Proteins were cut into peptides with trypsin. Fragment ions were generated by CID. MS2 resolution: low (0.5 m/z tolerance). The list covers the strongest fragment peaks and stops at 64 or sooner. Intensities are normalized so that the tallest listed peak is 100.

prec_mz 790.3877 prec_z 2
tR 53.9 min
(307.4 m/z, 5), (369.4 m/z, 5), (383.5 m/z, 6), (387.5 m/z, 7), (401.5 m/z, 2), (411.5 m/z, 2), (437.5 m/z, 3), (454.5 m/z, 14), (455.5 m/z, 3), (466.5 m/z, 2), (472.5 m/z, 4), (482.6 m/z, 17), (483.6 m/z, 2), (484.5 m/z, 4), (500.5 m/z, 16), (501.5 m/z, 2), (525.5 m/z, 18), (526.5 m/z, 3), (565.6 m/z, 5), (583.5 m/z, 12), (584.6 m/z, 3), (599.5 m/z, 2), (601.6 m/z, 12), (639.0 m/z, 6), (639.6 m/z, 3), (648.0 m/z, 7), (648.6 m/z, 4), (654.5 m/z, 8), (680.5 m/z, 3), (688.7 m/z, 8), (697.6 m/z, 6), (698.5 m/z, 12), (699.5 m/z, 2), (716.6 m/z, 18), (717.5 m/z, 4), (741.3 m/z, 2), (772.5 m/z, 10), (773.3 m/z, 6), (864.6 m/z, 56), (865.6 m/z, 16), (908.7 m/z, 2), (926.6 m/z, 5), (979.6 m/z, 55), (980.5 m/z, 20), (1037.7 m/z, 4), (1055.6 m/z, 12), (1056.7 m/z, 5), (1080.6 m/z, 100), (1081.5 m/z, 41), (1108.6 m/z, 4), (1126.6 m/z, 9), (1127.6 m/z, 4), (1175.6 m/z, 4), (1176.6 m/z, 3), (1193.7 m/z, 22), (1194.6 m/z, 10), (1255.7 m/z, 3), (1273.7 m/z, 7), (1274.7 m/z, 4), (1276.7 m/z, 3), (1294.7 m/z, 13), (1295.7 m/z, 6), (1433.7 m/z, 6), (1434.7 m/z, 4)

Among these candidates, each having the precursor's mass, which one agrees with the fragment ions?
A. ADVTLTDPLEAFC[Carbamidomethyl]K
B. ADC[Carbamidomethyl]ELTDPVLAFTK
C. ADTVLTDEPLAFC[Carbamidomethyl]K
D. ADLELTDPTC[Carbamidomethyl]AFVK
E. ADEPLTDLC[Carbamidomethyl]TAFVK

The answer is A, ADVTLTDPLEAFC[Carbamidomethyl]K.

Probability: 99%
Labelled peaks: 307.4: y2 | 369.4: b4-H2O | 387.5: b4 | 454.5: y3 | 455.5: y3+i | 472.5: a5 | 482.6: b5-H2O | 483.6: b5-H2O+i | 500.5: b5 | 501.5: b5+i | 525.5: y4 | 526.5: y4+i | 583.5: b6-H2O | 584.6: b6-H2O+i | 601.6: b6 | 648.0: y11^2 | 654.5: y5 | 697.6: y12^2 | 698.5: b7-H2O | 716.6: b7 | 717.5: b7+i | 864.6: y7 | 865.6: y7+i | 908.7: b9-H2O | 926.6: b9 | 979.6: y8 | 980.5: y8+i | 1037.7: b10-H2O | 1055.6: b10 | 1056.7: b10+i | 1080.6: y9 | 1081.5: y9+i | 1108.6: b11-H2O | 1126.6: b11 | 1127.6: b11+i | 1175.6: y10-H2O | 1176.6: y10-H2O+i | 1193.7: y10 | 1194.6: y10+i | 1255.7: b12-H2O | 1273.7: b12 | 1274.7: b12+i | 1276.7: y11-H2O | 1294.7: y11 | 1295.7: y11+i | 1433.7: b13 | 1434.7: b13+i